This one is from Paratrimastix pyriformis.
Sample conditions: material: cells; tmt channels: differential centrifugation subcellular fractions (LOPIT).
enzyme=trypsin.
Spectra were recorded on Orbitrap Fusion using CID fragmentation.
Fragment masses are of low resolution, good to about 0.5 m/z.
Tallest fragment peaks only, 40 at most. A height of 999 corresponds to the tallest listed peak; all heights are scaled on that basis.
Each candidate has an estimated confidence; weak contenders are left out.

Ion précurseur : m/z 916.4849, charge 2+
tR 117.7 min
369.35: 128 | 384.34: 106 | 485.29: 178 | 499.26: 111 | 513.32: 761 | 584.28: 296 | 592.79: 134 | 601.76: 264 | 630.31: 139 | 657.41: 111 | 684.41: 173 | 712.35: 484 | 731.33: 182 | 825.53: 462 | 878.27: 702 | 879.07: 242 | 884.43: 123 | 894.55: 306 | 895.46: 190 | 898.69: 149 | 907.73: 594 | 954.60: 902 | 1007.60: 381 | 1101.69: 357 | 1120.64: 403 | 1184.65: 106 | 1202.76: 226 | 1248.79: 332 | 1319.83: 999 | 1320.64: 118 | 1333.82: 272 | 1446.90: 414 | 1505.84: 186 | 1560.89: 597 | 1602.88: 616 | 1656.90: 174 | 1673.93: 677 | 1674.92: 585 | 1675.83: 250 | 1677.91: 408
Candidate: (+229.16)-PGEAQLEFTMLNPR
Match confidence: 99%
Chemical formula: C78[13C]4H131N20[15N]O24S | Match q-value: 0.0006 | Protein's organism: Paratrimastix pyriformis | Observed mass: 1830.955 Da | Order taken from the database: P13-R14
Fragment ions: y11 = 1319.83, b7 = 954.60, b3 = 513.32, y7 = 878.27, b12 = 1560.89, p-H2O 2+ = 907.73, b5 = 712.35, b6 = 825.53, b11 = 1446.90, y9 = 1120.64, y8 = 1007.60, b8 = 1101.69, y10 = 1248.79, b4 = 584.28, b10 = 1333.82, b9 = 1202.76, y13 = 1505.84, y6 = 731.33, a3 = 485.29, a5 = 684.41, y5 = 630.31, y3-NH3 = 369.35, y11 M+1 = 1320.64, y4 = 499.26, b2 = 384.34, b9-H2O = 1184.65